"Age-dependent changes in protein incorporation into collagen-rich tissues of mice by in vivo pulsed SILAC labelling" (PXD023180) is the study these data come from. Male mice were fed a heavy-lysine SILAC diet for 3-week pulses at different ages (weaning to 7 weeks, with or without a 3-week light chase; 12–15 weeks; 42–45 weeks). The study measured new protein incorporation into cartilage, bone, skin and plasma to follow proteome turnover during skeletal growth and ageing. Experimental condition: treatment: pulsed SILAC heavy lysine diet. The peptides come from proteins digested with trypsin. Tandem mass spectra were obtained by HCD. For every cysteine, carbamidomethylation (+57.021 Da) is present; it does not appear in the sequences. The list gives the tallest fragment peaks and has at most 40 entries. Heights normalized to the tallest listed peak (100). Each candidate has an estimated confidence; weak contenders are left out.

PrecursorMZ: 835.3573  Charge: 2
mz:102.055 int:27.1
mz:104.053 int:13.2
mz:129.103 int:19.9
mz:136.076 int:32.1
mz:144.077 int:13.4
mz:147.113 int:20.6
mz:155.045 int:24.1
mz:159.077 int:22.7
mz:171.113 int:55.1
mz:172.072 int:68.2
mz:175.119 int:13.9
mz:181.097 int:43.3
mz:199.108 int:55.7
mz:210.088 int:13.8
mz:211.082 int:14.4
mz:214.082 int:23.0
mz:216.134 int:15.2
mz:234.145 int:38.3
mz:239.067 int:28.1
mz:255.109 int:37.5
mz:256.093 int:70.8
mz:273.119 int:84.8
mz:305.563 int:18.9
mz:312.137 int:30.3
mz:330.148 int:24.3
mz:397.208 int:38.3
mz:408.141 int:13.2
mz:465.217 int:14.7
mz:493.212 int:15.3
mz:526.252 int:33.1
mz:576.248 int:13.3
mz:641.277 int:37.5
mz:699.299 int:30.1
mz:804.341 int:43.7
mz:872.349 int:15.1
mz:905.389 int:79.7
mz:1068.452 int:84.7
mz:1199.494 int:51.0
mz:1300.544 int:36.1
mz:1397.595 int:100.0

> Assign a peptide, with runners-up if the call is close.
NGTPTMYTYDEYSK (secure)

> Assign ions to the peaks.
imm(E)	102.06
imm(M)	104.05
y1-18	129.10
imm(Y)	136.08
a2	144.08
y1	147.11
b2-17	155.05
internal-GT	159.08
internal-TP-28	171.11
b2	172.07
internal-TP-18	181.10
internal-TP	199.11
y2-18	216.13
y2	234.15
b3-18	255.11
b3-17	256.09
b3	273.12
internal-PTM-18	312.14
internal-PTM	330.15
y3	397.21
internal-YDE	408.14
internal-PTMY	493.21
y4	526.25
y5	641.28
y11^2+	699.30
y6	804.34
y7	905.39
y8	1068.45
y9	1199.49
y10	1300.54
y11	1397.60

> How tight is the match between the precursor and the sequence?
Theoretical m/z 835.3562; mass error +1.4 ppm.

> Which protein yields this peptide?
Collagen alpha-1(X) chain (Col10a1, Q05306), residues 617 to 630.

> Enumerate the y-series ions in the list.
y1, y2, y3, y4, y5, y6, y7, y8, y9, y10 and y11.

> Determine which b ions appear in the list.
b2 and b3.